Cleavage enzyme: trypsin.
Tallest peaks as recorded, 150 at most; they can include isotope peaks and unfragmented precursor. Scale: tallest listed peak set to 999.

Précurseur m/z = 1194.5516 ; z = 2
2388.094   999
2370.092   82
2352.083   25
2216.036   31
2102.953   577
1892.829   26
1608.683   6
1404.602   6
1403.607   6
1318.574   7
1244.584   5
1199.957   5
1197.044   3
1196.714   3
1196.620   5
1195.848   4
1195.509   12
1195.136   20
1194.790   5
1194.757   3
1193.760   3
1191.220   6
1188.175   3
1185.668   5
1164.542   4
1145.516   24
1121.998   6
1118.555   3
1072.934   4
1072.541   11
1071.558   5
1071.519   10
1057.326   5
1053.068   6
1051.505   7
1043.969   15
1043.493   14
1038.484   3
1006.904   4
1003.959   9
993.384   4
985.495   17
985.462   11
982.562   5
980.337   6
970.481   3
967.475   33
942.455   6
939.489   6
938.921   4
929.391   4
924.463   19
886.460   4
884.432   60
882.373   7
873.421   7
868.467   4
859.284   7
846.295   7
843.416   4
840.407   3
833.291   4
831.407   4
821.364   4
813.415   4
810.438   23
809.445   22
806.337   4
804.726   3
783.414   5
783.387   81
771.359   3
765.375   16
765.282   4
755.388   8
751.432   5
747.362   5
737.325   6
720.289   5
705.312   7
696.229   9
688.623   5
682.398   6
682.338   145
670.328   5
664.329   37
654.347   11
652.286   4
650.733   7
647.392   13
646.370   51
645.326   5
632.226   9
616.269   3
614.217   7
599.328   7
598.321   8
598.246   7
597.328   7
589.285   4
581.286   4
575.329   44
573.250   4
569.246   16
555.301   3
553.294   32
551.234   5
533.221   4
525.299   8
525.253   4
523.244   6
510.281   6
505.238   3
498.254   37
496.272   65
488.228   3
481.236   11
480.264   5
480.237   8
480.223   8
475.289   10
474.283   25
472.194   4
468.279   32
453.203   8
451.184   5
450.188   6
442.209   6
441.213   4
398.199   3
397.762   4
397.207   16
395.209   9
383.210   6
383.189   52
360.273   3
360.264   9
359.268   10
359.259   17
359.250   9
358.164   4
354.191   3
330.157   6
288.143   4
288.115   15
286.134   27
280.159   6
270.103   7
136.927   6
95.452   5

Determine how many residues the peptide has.
The peptide has 22 residues.

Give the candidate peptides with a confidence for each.
GDIPLGETTTC[Carbamidomethyl]GDFN[Deamidated]YATDLVK (very high)

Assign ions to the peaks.
359.259,y3
474.283,y4
575.329,y5
646.370,y6
809.445,y7
924.463,y8
1071.519,y9
1403.607,y12
1892.829,y17
2102.953,y19
2216.036,y20
286.134,b3
383.189,b4
496.272,b5
553.294,b6
682.338,b7
783.387,b8
884.432,b9
985.495,b10
1145.516,b11
664.329,b7-H2O
765.375,b8-H2O
967.475,b10-H2O
468.279,a5
525.299,a6
654.347,a7
755.388,a8
2388.094,prec
397.207,int(PLGE)
451.184,int(N[Deamidated]YAT)
498.254,int(PLGET)
360.264,y3 iso1
475.289,y4 iso1
1404.602,y12 iso1

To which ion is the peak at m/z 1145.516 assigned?
m/z 1145.516 is labelled b11, which refers to the first 11 residues (GDIPLGETTTC), charge 1+.

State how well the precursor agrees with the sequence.
That is an error of +2.0 ppm, since the calculated m/z is 1194.5492.